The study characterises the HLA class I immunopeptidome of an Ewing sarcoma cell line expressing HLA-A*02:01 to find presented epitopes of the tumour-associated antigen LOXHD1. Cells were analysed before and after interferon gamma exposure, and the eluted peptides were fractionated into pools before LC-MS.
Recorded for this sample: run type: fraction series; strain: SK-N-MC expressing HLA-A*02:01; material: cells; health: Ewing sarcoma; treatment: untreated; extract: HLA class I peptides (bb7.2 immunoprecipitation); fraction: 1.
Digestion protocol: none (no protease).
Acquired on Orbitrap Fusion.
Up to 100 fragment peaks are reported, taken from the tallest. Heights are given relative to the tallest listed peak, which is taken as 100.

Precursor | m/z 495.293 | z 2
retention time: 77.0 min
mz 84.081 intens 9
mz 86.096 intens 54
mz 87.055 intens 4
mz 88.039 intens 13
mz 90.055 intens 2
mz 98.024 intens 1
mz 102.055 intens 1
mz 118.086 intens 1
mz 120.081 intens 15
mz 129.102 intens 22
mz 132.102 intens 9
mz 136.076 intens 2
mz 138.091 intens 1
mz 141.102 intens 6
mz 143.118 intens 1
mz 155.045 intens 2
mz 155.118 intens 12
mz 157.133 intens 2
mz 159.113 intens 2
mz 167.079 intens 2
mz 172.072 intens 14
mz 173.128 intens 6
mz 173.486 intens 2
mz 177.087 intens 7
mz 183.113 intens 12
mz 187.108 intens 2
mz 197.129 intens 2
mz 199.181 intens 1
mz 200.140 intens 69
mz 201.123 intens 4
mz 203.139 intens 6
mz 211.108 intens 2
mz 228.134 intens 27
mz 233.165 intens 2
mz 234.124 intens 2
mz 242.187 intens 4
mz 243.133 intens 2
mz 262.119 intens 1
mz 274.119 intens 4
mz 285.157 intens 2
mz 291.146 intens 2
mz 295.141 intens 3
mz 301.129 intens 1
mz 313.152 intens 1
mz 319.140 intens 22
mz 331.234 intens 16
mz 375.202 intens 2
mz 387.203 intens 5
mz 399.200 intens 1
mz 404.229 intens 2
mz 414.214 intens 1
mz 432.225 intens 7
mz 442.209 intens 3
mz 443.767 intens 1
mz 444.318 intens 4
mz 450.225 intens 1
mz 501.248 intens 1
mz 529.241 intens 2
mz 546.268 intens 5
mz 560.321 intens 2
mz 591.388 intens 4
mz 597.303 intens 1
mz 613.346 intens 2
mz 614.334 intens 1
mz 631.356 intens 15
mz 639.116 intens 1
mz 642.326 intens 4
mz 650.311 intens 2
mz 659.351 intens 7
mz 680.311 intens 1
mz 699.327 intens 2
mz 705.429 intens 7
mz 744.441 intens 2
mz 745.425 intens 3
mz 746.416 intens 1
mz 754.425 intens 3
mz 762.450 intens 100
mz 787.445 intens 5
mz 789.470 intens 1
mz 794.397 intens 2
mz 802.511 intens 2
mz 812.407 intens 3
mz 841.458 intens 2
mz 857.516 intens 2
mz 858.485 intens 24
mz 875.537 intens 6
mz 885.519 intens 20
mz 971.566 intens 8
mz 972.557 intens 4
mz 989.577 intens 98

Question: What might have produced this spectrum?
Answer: NIGNFIKAI
Confidence in the match: very strong, 99%

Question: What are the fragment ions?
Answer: 84.081 is imm(K-NH3), 86.096 is imm(L/I), 87.055 is a1, 120.081 is imm(F), 132.102 is y1, 172.072 is int(GN), 200.140 is a2, 203.139 is y2, 211.108 is b2-NH3, 228.134 is b2, 234.124 is int(NF-CO), 242.187 is int(IK), 262.119 is int(NF), 285.157 is b3, 319.140 is int(GNF), 331.234 is y3, 375.202 is int(NFI), 399.200 is b4, 432.225 is int(IGNF), 444.318 is y4, 529.241 is b5-NH3, 546.268 is b5, 591.388 is y5, 631.356 is a6, 642.326 is b6-NH3, 659.351 is b6, 705.429 is y6, 745.425 is y7-NH3, 762.450 is y7, 787.445 is b7, 841.458 is b8-NH3, 858.485 is b8, 875.537 is y8, 989.577 is parent